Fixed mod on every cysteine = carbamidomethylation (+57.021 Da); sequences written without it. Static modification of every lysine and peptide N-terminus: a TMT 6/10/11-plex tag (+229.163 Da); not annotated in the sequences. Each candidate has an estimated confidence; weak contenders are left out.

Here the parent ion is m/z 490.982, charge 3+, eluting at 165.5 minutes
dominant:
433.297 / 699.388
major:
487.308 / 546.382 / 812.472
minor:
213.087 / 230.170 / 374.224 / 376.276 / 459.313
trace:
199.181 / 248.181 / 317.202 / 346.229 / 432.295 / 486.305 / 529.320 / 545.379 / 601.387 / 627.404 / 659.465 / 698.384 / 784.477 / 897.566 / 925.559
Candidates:
1. SGLPDLILGK: very strong
Modifications: only the fixed ones; Calculated monoisotopic mass: 1469.9223 Da; Bond coverage: 8 of 9; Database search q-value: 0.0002; Source protein: Epidermal growth factor receptor substrate 15 (EPS15, P42566); Taxon: Homo sapiens; Neutral mass: 1469.924 Da
Fragment matches: 213.087 internal PD; 230.170 whole tag; 317.202 b1; 346.229 a2; 374.224 b2; 376.276 y1; 433.297 y2; 459.313 a3; 487.308 b3; 546.382 y3; 659.465 y4; 699.388 b5; 784.477 a6; 812.472 b6; 897.566 a7; 925.559 b7

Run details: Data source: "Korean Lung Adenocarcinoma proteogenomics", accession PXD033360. The biological material was derived from Homo sapiens. The sample: material: lung tissue; clinical group: never-smoker lung adenocarcinoma without EGFR or ALK alteration; extract: tryptic peptides, high-pH reversed-phase fraction, global proteome; fraction: 19. The sample was digested using trypsin. MS2 spectra: HCD, acquired on Q Exactive.